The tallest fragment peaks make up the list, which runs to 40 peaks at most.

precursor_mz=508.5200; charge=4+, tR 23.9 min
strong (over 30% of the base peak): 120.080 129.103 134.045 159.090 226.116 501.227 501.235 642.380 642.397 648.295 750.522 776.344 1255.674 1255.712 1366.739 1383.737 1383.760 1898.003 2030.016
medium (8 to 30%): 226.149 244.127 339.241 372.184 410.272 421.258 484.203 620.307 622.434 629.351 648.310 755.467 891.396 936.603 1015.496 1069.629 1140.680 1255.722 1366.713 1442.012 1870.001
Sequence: DKQEFQDAWKLPKIAVD
Match confidence: near certain, 99%
Formula: C93H143N23O28
Cleavages seen: 10 of 16
Organism: Homo sapiens
Neutral mass: 2030.051 Da
Peak assignments:
* 120.080 = imm. F
* 134.045 = y1
* 159.090 = imm. W
* 226.116 = b2-H2O
* 244.127 = b2
* 372.184 = b3
* 410.272 = internal-PKIA
* 484.203 = b4-NH3
* 501.227 = b4
* 642.380 = y6
* 648.295 = b5
* 755.467 = y7
* 776.344 = b6
* 891.396 = b7
* 1069.629 = y9
* 1140.680 = y10
* 1255.712 = y11
* 1366.739 = y12-NH3
* 1383.760 = y12
* 1898.003 = b16

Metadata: Sampled organism(s): Homo sapiens. These peptides were analyzed without prior protease digestion. Instrument = TripleTOF 5600.